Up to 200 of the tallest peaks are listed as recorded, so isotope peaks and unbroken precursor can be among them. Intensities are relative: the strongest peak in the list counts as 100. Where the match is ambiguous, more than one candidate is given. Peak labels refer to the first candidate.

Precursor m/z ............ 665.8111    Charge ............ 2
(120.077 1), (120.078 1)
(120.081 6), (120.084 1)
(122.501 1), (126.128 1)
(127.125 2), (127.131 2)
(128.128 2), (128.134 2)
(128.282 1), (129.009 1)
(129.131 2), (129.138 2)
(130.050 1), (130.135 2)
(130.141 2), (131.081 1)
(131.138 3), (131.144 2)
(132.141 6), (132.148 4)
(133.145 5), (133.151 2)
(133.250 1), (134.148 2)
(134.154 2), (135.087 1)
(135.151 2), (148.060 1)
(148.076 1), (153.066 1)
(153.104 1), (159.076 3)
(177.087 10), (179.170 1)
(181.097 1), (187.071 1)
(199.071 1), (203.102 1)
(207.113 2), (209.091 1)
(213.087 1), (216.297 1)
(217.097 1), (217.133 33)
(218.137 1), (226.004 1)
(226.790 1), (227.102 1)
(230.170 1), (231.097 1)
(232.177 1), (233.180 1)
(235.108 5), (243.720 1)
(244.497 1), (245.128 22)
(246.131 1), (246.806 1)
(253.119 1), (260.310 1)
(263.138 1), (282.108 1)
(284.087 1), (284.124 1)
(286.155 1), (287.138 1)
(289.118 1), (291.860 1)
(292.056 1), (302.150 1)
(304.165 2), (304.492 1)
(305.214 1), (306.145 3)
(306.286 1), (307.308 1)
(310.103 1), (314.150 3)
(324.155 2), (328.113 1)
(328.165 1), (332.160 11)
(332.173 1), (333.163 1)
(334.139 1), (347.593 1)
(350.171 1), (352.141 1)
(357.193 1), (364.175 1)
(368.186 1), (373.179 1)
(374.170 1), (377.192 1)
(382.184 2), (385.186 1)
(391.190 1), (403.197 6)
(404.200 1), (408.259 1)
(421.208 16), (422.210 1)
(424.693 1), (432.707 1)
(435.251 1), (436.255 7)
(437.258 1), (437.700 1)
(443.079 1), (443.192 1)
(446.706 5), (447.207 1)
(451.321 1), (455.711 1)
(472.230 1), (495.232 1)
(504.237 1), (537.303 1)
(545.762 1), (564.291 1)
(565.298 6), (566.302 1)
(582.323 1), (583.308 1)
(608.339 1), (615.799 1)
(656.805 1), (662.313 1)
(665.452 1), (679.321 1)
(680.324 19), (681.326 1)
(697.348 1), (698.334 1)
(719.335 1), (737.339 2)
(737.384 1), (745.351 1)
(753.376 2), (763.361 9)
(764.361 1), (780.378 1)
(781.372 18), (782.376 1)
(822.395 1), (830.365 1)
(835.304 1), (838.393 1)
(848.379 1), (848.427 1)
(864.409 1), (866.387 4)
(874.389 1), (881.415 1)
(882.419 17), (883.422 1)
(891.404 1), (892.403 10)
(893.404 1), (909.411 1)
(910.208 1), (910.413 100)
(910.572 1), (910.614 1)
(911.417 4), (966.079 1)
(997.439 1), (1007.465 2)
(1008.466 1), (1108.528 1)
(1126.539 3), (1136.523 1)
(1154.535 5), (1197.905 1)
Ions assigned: [(177.087, "y2+ +SA"), (324.155, "y3+ +F"), (421.208, "y4+ +P"), (436.255, "b1+ +[TMTpro]-M"), (565.298, "b2+ +E"), (680.324, "b3+ +D"), (781.372, "b4+ +T"), (910.413, "b5+ +E"), (1007.465, "b6+ +P"), (1154.535, "b7+ +F"), (159.076, "y2-H2O+"), (306.145, "y3-H2O+"), (403.197, "y4-H2O+"), (662.313, "b3-H2O+"), (763.361, "b4-H2O+"), (892.403, "b5-H2O+"), (1136.523, "b7-H2O+"), (408.259, "a1+"), (537.303, "a2+"), (753.376, "a4+"), (882.419, "a5+"), (1126.539, "a7+"), (656.805, "p-H2O++"), (203.102, "int TE-CO"), (207.113, "int FS-CO"), (209.091, "int EP-H2O"), (213.087, "int TE-H2O"), (217.097, "int FS-H2O"), (217.133, "int PF-CO"), (227.102, "int EP"), (231.097, "int TE"), (235.108, "int FS"), (245.128, "int PF"), (314.150, "int PFS-H2O"), (332.160, "int PFS"), (374.170, "int EPF"), (120.081, "imm F"), (305.214, "whole tag"), (126.128, "reporter"), (127.125, "reporter"), (127.131, "reporter"), (128.128, "reporter"), (128.134, "reporter"), (129.131, "reporter"), (129.138, "reporter"), (130.135, "reporter"), (130.141, "reporter"), (131.138, "reporter"), (131.144, "reporter"), (132.141, "reporter"), (132.148, "reporter"), (133.145, "reporter"), (133.151, "reporter"), (134.148, "reporter"), (134.154, "reporter"), (135.151, "reporter"), (218.137, "int PF-CO iso1"), (246.131, "int PF iso1"), (333.163, "int PFS iso1"), (404.200, "y4-H2O+ iso1"), (422.210, "y4+ iso1"), (437.258, "b1+ iso1"), (566.302, "b2+ iso1"), (681.326, "b3+ iso1"), (764.361, "b4-H2O+ iso1"), (782.376, "b4+ iso1"), (883.422, "a5+ iso1"), (893.404, "b5-H2O+ iso1"), (911.417, "b5+ iso1"), (1008.466, "b6+ iso1")]
Best match: [TMTpro]-MEDTEPFSA, 99%
Theoretical neutral mass: 1329.6083 Da
Error: -0.5 ppm
Intensity explained: 89%
Bonds covered: 7 of 8
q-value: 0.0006
Protein: Guanine nucleotide-binding protein G(o) subunit alpha (Gnao1, P18872)
Precursor neutral mass: 1329.608 Da

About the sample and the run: Organism: Mus musculus. Conditions of this sample: extract: streptavidin-enriched biotinylated proteins; fraction: fraction 1. For digestion, trypsin was used. Which fragmentation method? HCD.